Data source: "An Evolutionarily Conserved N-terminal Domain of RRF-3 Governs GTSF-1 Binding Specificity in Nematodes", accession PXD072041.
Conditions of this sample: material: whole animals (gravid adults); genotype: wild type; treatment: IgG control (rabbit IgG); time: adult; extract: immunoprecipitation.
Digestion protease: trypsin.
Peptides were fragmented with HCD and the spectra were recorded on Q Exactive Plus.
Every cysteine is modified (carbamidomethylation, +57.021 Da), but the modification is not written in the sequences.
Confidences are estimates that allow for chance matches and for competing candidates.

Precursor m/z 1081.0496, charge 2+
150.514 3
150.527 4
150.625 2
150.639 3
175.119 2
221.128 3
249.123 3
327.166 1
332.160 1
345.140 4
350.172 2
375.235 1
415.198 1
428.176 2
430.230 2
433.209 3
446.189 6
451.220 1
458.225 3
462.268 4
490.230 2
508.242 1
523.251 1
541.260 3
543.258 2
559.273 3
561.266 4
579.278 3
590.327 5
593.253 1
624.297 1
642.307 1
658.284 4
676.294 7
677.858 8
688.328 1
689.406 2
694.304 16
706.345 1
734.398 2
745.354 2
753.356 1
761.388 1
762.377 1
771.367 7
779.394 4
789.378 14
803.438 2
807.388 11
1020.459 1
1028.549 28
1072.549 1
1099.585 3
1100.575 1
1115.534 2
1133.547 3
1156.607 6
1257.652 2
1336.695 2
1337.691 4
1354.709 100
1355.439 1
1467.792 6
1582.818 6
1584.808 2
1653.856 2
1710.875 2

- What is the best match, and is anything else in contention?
  TFTTGADIPTGAPQNVQSTVR
Confidence in the match: 0.99
Lower-ranked matches: -

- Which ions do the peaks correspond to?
  175.119 (y1) | 221.128 (a2) | 249.123 (b2) | 327.166 (PTGA internal) | 332.160 (b3-H2O) | 345.140 (TGAD internal) | 350.172 (b3) | 375.235 (y3) | 433.209 (b4-H2O) | 451.220 (b4) | 462.268 (y4) | 490.230 (b5-H2O) | 508.242 (b5) | 561.266 (b6-H2O) | 579.278 (b6) | 590.327 (y5) | 676.294 (b7-H2O) | 677.858 (y13²⁺) | 694.304 (b7) | 734.398 (y14²⁺) | 779.394 (a8) | 789.378 (b8-H2O) | 803.438 (y7) | 807.388 (b8) | 1028.549 (y9) | 1099.585 (y10) | 1115.534 (b12-H2O) | 1133.547 (b12) | 1156.607 (y11) | 1257.652 (y12) | 1336.695 (y13-H2O) | 1337.691 (y13-NH3) | 1354.709 (y13) | 1467.792 (y14) | 1582.818 (y15) | 1653.856 (y16) | 1710.875 (y17)